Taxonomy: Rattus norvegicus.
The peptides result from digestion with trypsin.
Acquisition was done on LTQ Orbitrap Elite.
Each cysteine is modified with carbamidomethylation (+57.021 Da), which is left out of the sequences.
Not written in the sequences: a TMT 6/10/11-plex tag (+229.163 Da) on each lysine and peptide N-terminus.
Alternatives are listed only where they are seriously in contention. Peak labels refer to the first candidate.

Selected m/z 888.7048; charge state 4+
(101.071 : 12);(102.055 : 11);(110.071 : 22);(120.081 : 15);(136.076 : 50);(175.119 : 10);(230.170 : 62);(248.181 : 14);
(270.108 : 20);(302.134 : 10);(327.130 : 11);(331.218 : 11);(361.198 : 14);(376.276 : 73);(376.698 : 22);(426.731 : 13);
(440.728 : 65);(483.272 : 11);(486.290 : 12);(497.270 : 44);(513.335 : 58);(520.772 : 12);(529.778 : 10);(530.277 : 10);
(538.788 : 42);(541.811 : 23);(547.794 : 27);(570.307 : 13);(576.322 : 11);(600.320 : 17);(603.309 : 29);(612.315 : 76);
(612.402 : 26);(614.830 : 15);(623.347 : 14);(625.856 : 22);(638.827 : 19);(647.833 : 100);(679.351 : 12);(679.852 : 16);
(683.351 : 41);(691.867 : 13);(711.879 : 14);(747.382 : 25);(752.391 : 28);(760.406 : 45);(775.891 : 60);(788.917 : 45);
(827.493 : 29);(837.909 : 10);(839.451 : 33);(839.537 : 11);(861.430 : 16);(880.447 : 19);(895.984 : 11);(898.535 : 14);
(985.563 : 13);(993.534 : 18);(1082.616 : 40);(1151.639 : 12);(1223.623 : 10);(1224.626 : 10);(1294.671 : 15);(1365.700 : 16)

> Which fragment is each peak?
ion	m/z
y1	376.276
y2	513.335
y3	612.402
y5	827.493
y6	898.535
y7	985.563
y8	1082.616
y8²⁺	541.811
y14²⁺	837.909
b2	486.290
b3	623.347
b4	752.391
b4²⁺	376.698
b5	880.447
b5²⁺	440.728
b6	993.534
b6²⁺	497.270
b7²⁺	547.794
b8	1223.623
b8²⁺	612.315
b9	1294.671
b9²⁺	647.833
b10	1365.700
b10²⁺	683.351
b11²⁺	747.382
b12²⁺	775.891
y9-H3PO4	1151.639
y9-H3PO4²⁺	576.322
y10-H3PO4²⁺	625.856
y12-H3PO4²⁺	711.879
y13-H3PO4²⁺	760.406
y14-H3PO4²⁺	788.917
y16-H3PO4²⁺	895.984
b7-H2O²⁺	538.788
b8-H2O²⁺	603.309
b9-H2O²⁺	638.827
internal-PGD	270.108
internal-TEA	302.134
internal-GPGD	327.130
imm(Q)	101.071
imm(E)	102.055
imm(H)	110.071
intact tag	230.170
b8+i	1224.626

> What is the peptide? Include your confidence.
QQHEQLTEAAQGILTGPGDVS[+79.9663]PSASQVHK
How sure: high